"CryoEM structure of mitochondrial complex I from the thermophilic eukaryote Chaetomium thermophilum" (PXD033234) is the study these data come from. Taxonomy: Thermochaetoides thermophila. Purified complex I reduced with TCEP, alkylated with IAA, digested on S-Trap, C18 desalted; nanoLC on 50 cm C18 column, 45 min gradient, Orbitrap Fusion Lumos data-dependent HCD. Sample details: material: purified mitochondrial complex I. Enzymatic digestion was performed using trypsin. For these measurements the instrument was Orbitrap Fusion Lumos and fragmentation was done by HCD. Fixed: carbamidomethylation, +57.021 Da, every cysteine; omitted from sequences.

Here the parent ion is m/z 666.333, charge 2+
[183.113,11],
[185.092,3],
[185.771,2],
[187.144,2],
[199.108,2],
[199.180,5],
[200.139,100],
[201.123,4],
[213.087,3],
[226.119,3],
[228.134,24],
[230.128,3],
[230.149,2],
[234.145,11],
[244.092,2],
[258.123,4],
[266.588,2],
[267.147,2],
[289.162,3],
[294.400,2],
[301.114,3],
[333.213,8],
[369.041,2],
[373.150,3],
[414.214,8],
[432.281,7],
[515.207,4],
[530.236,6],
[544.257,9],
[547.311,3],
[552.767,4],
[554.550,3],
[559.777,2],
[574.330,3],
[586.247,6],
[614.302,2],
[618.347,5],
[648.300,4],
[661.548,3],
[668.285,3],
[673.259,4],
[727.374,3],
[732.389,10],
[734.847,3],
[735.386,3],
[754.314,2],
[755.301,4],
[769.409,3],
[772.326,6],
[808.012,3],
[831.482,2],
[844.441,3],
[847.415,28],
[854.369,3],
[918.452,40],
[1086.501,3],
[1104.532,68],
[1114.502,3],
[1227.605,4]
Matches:
- NIWADNADVVSK (almost certain, 99%)
Cleavages seen: 9 of 11
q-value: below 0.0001
Source protein: Putative recessive suppressor of secretory protein (CTHT_0073800, G0SHY3)
Protein's organism: Chaetomium thermophilum
Assigned peaks:
a2: 200.139
y10: 1104.532
y9: 918.452
y8: 847.415
b2: 228.134
y2: 234.145
y7: 732.389
y10-NH3^2+: 544.257
y3: 333.213
b3: 414.214
y4: 432.281
y6: 618.347
y10^2+: 552.767
int WA: 258.123
int WA-CO: 230.128
y5: 547.311
int WAD: 373.150
int ADN: 301.114